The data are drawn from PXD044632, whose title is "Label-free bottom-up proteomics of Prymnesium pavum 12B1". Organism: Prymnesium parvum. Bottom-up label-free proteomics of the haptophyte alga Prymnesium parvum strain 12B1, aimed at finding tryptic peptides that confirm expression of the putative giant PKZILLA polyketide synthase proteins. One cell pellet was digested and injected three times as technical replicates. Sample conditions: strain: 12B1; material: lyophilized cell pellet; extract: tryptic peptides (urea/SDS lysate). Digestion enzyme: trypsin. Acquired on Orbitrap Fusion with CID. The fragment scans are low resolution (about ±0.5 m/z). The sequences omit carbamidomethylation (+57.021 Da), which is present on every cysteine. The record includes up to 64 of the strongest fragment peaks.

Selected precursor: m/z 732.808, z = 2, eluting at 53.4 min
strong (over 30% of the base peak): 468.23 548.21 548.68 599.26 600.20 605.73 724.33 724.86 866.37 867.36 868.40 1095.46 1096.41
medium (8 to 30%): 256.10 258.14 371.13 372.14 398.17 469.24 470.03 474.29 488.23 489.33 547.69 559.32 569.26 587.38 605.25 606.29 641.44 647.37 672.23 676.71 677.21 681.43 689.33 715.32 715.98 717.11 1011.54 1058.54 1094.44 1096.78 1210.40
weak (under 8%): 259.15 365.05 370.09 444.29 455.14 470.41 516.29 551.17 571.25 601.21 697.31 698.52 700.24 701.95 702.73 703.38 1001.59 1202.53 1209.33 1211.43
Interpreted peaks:
256.10: b3
365.05: y3
371.13: b4
468.23: b5
469.24: b5 isotope
548.21: y10^2+
571.25: a6
599.26: b6
605.73: y11^2+
866.37: y8
1094.44: y10
Proposed sequence: [Acetyl]-AAADPMPADM[Oxidation]AAM[Oxidation]K (prob. 99%)
Modified residues: acetylation on the N-terminus, oxidation on M10 and oxidation on M13 | Formula: C59H97N15O22S3 | Taxon: Prymnesium parvum | Observed mass: 1463.601 Da | Order not shown by the fragments: A1-A3, P7-A11, A12-K14